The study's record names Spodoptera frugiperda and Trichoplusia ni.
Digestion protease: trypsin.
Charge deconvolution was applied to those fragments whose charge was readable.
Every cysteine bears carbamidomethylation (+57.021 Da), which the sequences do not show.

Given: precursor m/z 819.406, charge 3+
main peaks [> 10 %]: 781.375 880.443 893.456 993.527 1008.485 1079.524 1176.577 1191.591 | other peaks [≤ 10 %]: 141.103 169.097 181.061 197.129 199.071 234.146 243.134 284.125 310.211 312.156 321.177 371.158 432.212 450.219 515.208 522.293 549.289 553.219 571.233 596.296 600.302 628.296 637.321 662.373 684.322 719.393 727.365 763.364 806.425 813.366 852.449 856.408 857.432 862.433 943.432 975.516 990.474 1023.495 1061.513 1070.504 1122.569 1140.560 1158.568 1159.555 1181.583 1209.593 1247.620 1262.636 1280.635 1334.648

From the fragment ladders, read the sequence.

The neutral mass calculated from the precursor m/z 819.406 and charge 3+ is 2455.196 Da.

y ions: C-terminus first, starting mass water plus a proton (19.018):
y2 234.146: +215.128 = possibly K + S (order not shown)
y3 321.177: +87.031 = S
y4 450.219: +129.042 = E
y5 549.289: +99.070 = V
y6 662.373: +113.084 = L/I
y7 719.393: +57.020 = G
y8 806.425: +87.032 = S
y9 893.456: +87.031 = S
y10 1008.485: +115.029 = D
y11 1079.524: +71.039 = A
y12 1176.577: +97.053 = P
y13 1247.620: +71.043 = A
y14 1334.648: +87.028 = S
Last y -> MH+ (whole peptide): 1121.56 = an unresolved gap

Series: b; read from: N-terminus; start: a proton (1.007):
b2 197.129: +196.122 = possibly P + V (order not shown)
b3 310.211: +113.082 = L/I
b5 522.293: +212.082 = possibly D + P (order not shown)
b6 637.321: +115.028 = possibly D
b8 781.375: +144.054 = possibly G + S (order not shown)
b9 880.443: +99.068 = V
b10 993.527: +113.084 = L/I
b11 1122.569: +129.042 = E
b12 1209.593: +87.024 = S
b13 1280.635: +71.042 = A

These steps get as far as [gap 196.122]L[gap 212.082][gap 115.028][gap 144.054]VLESAPADSSGLVES[gap 215.128], leaving the gaps open. I and L are not distinguished.

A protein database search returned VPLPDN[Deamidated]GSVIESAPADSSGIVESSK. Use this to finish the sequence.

The gap of 196.122 is VP, calculated 196.121.
The gap of 212.082 is PD, calculated 212.080.
The gap of 115.028 is N[Deamidated], calculated 115.027.
The gap of 144.054 is GS, calculated 144.053.
The gap of 215.128 is SK, calculated 215.127.
The whole peptide comes to 2455.197 Da, against 2455.196 measured.

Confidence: highly likely, 95%
Peaks accounted for:
ion	m/z
y12	1176.58
b9	880.44
b10	993.53
y10	1008.49
y11	1079.52
y9	893.46
b12-18	1191.59
b8	781.38
b9-18	862.43
b13	1280.64
y5	549.29
y7	719.39
b11	1122.57
y12-18	1158.57
int. PAD	284.13
y8	806.43
b8-18	763.36
y4	450.22
y3	321.18
b6	637.32
b13-18	1262.64
int. AP	169.10
y14	1334.65
int. AP-28	141.10
a9	852.45
int. IE	243.13
y13	1247.62
y12-17	1159.56
int. PDN[Deamidated]GSV	571.23
b12	1209.59
int. PADS	371.16
int. PADSSG	515.21
b10-18	975.52
y4-18	432.21
y6	662.37
b5	522.29
y2	234.15
y11-18	1061.51
b3	310.21
b2	197.13
y10-18	990.47